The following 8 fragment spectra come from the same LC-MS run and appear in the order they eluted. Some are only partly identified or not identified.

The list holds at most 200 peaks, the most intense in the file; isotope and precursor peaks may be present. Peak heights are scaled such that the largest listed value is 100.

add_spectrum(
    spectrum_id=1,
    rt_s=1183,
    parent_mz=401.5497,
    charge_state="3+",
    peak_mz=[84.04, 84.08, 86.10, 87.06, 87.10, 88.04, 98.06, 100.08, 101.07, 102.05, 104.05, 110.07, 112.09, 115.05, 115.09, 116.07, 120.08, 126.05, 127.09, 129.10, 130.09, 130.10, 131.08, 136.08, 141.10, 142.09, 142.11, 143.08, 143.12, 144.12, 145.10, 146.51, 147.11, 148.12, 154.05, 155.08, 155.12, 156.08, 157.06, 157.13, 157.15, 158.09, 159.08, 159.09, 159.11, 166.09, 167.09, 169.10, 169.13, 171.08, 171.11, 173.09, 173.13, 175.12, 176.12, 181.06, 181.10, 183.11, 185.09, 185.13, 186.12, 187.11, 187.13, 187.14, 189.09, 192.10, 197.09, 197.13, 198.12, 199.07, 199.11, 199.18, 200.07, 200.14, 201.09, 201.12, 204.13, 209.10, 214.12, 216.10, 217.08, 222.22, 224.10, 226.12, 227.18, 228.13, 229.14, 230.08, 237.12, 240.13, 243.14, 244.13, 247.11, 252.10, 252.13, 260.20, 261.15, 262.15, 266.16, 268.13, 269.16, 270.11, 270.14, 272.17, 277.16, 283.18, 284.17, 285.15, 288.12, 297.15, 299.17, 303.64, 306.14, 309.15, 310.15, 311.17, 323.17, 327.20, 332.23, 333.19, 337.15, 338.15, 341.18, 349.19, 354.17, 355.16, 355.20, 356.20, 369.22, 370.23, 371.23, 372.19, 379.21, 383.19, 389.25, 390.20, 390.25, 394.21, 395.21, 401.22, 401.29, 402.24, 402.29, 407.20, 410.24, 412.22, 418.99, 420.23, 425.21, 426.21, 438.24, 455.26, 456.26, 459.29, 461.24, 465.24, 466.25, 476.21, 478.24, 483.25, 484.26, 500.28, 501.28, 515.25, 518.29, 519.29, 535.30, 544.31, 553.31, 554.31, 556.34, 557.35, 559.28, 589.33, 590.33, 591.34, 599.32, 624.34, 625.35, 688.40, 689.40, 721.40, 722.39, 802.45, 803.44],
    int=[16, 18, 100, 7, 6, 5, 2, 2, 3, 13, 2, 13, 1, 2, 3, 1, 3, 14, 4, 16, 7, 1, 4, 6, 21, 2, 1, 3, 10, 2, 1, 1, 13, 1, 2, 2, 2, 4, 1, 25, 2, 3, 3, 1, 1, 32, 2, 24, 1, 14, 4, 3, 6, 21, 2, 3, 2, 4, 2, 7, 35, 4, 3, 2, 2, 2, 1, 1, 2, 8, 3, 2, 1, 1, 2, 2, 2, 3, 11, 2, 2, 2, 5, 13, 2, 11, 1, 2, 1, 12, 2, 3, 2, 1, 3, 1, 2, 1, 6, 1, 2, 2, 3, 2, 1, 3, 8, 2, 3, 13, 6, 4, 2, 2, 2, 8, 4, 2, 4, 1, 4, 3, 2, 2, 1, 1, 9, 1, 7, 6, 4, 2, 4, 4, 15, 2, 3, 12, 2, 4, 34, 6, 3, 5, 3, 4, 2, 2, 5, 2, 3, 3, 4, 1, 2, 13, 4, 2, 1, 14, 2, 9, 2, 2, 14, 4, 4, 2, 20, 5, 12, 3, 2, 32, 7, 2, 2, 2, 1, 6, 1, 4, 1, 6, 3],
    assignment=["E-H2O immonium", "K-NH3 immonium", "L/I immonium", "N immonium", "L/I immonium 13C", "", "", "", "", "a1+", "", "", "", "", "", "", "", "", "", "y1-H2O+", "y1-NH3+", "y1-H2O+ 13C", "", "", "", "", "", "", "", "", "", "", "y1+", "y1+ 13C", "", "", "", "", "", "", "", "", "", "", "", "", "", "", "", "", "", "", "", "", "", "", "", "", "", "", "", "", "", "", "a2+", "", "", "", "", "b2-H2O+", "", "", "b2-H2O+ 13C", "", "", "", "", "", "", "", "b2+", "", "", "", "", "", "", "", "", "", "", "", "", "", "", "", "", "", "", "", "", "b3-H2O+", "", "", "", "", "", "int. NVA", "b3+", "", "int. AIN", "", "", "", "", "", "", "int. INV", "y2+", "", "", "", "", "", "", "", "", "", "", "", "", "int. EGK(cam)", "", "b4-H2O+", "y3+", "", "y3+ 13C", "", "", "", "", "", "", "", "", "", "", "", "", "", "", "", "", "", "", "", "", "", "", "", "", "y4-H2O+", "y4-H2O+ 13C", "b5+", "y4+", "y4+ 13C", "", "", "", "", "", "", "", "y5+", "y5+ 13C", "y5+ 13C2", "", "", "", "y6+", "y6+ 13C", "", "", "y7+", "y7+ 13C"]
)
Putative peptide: ESAINVAEGK(cam)K
ID confidence: medium
Next best: none close

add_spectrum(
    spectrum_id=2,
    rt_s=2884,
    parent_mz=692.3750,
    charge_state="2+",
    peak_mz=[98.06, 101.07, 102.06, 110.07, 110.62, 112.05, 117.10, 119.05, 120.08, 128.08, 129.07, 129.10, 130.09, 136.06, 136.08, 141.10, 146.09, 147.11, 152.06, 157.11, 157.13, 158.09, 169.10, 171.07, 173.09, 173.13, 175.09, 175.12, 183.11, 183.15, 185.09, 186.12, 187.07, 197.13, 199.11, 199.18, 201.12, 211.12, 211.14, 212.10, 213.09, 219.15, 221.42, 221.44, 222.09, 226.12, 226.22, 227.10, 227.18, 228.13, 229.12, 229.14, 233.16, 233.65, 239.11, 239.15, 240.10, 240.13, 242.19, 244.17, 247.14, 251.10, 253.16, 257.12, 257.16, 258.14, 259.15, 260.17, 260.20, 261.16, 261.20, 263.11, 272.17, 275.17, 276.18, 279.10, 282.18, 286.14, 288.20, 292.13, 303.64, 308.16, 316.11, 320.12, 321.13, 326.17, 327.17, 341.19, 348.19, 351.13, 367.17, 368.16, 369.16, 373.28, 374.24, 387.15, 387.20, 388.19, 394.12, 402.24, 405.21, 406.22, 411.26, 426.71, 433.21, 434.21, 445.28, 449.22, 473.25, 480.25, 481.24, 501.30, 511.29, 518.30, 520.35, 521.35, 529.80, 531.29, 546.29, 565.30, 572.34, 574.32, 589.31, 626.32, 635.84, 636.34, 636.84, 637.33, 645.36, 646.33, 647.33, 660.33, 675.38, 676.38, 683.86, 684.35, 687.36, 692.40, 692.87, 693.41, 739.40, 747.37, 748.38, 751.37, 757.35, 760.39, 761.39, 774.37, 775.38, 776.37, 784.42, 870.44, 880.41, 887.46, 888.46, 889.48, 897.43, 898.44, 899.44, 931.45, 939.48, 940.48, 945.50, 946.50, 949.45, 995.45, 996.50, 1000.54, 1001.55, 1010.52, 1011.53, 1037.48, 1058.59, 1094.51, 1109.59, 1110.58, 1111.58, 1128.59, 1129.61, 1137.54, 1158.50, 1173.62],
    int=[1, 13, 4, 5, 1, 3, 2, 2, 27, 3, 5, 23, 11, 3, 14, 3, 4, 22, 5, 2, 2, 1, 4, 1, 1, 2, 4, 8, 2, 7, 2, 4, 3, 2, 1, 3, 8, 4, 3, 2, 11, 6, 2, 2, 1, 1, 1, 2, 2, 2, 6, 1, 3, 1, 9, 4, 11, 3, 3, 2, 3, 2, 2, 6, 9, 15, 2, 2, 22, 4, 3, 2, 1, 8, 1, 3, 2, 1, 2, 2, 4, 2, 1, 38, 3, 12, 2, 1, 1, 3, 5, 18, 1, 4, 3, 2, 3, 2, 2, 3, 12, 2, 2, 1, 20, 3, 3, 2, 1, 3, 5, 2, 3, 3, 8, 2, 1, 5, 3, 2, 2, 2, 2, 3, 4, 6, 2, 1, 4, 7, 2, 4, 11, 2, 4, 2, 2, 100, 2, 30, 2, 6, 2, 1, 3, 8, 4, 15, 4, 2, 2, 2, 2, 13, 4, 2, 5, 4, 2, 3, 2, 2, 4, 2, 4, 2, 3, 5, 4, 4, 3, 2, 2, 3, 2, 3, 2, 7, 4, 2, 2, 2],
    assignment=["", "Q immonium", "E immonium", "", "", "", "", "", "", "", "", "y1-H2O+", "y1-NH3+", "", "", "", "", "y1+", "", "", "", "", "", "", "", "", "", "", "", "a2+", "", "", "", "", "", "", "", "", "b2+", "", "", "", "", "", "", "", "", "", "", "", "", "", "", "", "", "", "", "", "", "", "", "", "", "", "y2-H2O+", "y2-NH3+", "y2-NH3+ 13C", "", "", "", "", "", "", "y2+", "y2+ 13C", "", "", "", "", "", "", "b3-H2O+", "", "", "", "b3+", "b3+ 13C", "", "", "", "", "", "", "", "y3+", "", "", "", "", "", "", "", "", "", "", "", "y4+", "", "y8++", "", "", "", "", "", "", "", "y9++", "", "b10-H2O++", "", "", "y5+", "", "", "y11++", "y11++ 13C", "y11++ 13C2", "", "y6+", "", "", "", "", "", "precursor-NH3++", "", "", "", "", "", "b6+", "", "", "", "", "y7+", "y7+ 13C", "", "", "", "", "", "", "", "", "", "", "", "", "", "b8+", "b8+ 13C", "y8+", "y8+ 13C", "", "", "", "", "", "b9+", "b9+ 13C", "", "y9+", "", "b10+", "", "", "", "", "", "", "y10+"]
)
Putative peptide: LPDLK(cam)DAEAVQK
ID confidence: medium
Next best: none close

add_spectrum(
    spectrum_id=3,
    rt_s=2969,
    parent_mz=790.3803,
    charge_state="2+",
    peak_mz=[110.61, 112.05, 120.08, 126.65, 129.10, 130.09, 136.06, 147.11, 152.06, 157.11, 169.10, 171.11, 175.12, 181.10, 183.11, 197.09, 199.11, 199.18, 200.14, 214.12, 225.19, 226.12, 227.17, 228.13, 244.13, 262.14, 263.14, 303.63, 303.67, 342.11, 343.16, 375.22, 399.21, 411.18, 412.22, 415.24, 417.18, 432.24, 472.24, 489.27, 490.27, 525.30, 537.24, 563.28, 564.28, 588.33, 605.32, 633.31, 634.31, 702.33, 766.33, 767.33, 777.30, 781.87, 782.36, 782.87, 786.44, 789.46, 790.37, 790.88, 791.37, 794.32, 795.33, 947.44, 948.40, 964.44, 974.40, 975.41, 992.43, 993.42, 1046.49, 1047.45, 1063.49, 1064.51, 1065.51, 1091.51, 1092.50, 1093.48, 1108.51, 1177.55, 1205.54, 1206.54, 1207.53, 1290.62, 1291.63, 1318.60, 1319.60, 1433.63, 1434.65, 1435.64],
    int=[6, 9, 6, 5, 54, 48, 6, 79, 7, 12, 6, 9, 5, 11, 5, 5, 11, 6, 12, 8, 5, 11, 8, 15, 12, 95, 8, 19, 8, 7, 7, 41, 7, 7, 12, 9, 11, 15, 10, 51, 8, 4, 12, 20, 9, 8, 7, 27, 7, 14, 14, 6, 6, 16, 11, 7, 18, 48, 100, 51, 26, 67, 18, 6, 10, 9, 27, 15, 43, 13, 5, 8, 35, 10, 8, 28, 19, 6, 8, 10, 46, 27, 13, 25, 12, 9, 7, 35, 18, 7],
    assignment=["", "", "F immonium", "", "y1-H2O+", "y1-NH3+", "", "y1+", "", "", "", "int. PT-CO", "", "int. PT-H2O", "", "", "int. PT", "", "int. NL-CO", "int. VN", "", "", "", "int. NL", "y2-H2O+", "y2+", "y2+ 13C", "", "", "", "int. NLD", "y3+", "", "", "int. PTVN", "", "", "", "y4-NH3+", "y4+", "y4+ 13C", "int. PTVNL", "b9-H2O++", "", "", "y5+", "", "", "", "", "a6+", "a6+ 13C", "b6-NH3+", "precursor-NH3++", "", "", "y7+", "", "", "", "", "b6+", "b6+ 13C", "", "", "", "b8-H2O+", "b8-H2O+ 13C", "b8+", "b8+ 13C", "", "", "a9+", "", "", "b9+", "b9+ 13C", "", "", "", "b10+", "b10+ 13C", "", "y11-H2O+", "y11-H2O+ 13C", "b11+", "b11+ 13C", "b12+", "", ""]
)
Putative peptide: RN(deam)QSFC(cam)PTVNLDK
ID confidence: medium
Next best: RNQ(deam)SFC(cam)PTVNLDK - very low

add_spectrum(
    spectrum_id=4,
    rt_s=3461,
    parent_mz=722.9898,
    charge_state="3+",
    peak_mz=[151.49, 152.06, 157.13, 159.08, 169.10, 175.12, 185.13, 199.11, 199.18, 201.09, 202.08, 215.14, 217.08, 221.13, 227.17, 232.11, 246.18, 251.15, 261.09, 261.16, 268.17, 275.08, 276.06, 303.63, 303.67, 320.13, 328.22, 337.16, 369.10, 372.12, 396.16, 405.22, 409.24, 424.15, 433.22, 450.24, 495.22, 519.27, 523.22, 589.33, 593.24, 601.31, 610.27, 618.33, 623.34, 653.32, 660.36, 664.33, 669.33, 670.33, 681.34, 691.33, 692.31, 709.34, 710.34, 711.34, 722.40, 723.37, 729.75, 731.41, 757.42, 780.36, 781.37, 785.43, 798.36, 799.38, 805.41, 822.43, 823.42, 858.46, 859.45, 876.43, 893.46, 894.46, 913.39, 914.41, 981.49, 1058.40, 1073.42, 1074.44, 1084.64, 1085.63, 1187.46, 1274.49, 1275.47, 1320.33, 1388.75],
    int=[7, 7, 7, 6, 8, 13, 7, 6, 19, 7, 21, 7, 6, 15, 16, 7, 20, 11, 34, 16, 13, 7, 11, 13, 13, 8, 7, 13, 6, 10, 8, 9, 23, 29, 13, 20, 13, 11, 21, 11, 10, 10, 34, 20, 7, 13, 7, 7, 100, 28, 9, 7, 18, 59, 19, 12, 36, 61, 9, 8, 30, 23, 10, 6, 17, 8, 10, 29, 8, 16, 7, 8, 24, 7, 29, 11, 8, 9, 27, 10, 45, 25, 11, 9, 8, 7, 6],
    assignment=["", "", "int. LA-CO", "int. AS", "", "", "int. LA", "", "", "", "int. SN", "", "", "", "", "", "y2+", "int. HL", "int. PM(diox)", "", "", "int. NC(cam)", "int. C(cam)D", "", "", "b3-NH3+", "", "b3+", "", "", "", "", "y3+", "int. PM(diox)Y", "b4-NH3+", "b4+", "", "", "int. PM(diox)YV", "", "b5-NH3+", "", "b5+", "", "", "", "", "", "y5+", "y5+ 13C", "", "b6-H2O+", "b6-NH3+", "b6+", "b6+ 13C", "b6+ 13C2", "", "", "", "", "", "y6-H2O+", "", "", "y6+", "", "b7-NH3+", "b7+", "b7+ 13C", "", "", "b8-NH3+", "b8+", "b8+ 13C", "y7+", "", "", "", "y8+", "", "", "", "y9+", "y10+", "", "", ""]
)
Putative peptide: QAHLC(cam)VLASNC(cam)DEPM(diox)YVK
ID confidence: fairly high
Next best: none close
Monoisotopic mass: 2165.9544 Da | From protein: Small ribosomal subunit protein eS12 (RPS12, P25398) | Location: 46-63

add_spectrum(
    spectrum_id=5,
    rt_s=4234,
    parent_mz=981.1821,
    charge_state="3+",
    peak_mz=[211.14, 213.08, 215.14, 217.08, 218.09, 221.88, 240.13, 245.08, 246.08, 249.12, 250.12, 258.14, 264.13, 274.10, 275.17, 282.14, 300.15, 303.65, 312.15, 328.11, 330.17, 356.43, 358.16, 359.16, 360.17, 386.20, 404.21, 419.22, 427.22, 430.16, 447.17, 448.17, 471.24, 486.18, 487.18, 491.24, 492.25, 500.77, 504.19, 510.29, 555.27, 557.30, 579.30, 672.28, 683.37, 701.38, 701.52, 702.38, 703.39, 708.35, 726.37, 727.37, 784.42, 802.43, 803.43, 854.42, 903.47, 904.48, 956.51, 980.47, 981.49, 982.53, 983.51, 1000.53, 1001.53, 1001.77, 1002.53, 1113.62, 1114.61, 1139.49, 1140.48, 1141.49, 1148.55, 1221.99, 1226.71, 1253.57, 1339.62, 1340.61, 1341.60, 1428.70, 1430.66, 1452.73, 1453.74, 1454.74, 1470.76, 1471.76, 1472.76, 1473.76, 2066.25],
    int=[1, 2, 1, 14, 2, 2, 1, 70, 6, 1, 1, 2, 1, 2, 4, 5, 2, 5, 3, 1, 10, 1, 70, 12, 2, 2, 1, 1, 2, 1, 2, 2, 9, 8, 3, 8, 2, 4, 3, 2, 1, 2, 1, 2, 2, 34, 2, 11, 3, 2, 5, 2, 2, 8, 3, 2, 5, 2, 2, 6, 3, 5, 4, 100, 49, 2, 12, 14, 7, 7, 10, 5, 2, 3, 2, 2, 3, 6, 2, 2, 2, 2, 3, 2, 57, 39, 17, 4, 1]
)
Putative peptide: no confident match

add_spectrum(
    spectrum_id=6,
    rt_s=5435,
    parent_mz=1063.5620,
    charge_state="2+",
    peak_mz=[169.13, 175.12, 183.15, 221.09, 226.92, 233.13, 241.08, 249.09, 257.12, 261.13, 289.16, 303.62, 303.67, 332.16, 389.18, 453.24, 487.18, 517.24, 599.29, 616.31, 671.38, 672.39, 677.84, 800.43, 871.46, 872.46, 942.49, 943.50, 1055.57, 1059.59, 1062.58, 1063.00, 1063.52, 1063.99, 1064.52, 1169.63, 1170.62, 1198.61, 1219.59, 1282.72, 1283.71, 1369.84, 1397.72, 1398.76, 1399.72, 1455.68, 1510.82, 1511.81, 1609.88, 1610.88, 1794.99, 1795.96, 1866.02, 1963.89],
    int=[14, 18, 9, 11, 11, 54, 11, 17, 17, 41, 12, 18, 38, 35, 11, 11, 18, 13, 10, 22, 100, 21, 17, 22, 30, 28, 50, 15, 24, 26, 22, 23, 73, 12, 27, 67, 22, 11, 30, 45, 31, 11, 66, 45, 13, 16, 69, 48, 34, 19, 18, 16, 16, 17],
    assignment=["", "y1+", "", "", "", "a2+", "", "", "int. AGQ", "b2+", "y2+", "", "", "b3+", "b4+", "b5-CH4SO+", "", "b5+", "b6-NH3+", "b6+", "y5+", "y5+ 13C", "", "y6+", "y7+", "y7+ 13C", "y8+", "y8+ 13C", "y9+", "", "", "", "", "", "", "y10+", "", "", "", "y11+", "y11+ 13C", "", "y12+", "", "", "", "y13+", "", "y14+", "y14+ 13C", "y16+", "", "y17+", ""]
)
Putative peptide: M(ox)IAGQVLDINLAAEPK(cm)VNR
ID confidence: medium
Next best: none close

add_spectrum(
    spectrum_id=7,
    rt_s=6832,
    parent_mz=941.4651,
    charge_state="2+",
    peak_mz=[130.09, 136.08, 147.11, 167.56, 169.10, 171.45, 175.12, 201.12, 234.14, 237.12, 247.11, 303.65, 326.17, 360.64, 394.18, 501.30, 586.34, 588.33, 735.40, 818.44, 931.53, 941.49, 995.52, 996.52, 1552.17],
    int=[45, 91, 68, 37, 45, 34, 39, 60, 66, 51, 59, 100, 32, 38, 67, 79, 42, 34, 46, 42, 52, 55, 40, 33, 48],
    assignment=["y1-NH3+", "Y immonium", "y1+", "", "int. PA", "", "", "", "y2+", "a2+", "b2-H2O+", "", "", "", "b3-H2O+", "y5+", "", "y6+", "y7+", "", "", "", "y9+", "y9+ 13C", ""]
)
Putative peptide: YTFFNNVLM(ox)FSPAVSK selected as M+1
ID confidence: medium
Next best: YTFFN(deam)NVLM(ox)FSPAVSK - very low; YTFFNN(deam)VLM(ox)FSPAVSK - very low
From protein: Dermatan-sulfate epimerase (DSE, Q9UL01) | Location: 477-492

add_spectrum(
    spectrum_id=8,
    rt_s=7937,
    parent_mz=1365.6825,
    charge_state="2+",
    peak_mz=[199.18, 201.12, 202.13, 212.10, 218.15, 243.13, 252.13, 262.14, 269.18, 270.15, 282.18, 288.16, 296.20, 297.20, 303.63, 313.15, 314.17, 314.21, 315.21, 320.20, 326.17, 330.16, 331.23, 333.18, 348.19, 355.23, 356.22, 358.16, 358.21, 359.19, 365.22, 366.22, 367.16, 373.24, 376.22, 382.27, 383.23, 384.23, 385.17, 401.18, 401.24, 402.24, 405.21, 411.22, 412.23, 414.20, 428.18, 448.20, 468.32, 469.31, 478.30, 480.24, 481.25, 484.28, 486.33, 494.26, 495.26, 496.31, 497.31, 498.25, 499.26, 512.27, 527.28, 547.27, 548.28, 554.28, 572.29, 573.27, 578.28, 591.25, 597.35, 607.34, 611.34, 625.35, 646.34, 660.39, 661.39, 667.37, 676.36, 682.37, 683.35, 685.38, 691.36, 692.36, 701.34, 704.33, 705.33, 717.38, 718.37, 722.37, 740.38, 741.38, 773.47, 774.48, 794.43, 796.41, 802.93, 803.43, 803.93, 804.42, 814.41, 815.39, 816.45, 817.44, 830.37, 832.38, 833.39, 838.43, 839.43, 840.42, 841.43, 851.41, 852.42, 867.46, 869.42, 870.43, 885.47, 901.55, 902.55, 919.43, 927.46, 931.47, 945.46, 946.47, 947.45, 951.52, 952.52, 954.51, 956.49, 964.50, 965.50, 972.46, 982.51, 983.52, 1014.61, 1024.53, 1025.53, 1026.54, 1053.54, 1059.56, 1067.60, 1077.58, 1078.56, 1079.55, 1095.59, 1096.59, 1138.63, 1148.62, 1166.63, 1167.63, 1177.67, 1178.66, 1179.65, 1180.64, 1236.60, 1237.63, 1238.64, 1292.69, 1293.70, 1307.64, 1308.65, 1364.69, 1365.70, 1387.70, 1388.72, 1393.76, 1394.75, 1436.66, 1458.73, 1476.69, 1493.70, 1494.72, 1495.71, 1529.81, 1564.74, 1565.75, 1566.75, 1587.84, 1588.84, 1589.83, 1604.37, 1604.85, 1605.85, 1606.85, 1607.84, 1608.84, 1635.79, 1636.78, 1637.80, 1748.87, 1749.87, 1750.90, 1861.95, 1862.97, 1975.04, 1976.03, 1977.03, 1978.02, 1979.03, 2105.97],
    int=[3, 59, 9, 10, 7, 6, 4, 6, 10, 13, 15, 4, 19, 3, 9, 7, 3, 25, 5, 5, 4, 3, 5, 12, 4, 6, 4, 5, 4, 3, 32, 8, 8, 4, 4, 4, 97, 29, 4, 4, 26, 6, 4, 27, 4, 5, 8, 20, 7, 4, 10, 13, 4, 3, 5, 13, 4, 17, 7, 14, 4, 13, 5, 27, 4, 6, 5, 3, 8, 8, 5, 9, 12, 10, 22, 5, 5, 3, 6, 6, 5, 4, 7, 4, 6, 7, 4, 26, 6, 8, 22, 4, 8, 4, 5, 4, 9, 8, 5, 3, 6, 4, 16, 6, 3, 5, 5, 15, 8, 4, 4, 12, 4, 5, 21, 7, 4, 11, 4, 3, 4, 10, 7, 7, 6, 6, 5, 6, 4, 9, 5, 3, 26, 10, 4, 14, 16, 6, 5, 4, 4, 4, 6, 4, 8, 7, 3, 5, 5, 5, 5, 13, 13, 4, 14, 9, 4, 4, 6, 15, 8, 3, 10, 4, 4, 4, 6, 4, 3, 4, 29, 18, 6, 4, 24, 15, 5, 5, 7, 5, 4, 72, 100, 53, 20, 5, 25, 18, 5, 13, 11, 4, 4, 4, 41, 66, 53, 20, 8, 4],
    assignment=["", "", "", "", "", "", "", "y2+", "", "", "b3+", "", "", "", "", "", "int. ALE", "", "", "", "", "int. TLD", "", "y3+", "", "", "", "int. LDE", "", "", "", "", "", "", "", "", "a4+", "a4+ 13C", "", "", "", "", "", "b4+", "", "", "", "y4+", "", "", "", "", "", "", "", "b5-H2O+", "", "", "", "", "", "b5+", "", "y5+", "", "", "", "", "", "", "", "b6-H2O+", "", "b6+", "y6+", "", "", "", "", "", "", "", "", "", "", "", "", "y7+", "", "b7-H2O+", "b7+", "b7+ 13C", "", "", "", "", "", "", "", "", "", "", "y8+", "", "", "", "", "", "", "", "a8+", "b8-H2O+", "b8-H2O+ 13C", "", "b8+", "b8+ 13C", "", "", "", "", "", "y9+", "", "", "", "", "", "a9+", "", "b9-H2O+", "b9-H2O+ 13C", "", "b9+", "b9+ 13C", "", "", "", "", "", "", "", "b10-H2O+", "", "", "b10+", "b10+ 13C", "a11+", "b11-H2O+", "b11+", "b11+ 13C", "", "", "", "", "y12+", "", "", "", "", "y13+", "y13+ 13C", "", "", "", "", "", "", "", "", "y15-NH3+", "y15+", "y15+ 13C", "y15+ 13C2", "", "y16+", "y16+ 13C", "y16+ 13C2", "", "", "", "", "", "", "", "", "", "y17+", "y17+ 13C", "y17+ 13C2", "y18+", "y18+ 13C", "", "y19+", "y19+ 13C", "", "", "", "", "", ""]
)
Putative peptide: PALETLDELLAAGEAGTFDVAVVDADK
ID confidence: high
Next best: none close
Monoisotopic mass: 2729.3647 Da | From protein: Catechol O-methyltransferase domain-containing protein 1 (COMTD1, Q86VU5) | Location: 162-188

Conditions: Organisms in this study: Caenorhabditis elegans and Homo sapiens. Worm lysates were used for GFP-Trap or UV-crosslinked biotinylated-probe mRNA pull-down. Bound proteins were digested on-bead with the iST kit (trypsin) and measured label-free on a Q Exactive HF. The proteins underwent trypsin digestion. The spectra come from Q Exactive HF, and fragmentation was by HCD.